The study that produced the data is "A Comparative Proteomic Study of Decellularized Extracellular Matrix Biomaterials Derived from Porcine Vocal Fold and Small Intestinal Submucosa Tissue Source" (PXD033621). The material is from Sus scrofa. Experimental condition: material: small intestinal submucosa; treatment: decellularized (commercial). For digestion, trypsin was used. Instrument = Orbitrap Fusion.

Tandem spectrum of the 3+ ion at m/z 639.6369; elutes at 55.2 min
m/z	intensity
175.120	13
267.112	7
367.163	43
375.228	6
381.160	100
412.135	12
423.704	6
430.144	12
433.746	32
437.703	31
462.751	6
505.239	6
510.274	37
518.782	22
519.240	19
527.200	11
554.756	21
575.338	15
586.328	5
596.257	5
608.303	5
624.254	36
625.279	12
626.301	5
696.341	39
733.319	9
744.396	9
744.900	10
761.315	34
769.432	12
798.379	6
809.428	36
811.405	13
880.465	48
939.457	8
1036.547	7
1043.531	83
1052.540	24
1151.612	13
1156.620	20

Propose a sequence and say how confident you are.
HEM[+31.9898]PPHIYAIADTAYR
Probability correct: 90%

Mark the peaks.
175.120: y1; 267.112: b2; 381.160: b6^2+; 412.135: b3-18; 430.144: b3; 437.703: b7^2+; 510.274: y4; 519.240: b8^2+; 527.200: b4; 554.756: b9^2+; 596.257: a5; 624.254: b5; 696.341: y6; 733.319: a6; 744.396: y13^2+; 744.900: y13^2+ M+1; 761.315: b6; 809.428: y7; 880.465: y8; 1043.531: y9; 1156.620: y10

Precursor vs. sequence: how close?
From the calculated m/z, 639.6368, an error of +0.1 ppm follows.

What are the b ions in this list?
b2, b3, b4, b5, b6, b7, b8 and b9.

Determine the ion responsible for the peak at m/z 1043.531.
The ion at m/z 1043.531 is y9, corresponding to the last 9 residues (YAIADTAYR), charge 1+.